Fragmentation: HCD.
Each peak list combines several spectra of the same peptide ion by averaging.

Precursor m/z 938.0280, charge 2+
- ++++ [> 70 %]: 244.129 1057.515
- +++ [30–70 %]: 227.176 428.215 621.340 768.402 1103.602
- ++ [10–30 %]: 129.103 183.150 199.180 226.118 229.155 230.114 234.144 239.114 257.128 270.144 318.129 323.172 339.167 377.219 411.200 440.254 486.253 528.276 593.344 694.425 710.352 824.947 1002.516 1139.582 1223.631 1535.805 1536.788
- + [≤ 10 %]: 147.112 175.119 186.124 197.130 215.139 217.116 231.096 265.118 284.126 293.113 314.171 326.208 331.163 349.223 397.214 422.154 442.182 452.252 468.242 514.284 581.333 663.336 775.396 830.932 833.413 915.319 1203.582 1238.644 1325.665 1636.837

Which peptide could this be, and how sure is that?
  IILPIWHNINAQEVSK [0.99]

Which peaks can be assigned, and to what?
428.215  int. AQEV
768.402  y13^2+
227.176  b2
199.180  a2
1139.582  y10
1535.805  y13
824.947  y14^2+
234.144  y2
1002.516  y9
1536.788  y13 M+1
129.103  y1-H2O
663.336  y11^2+
775.396  y7
147.112  y1
1325.665  y11
217.116  y2-NH3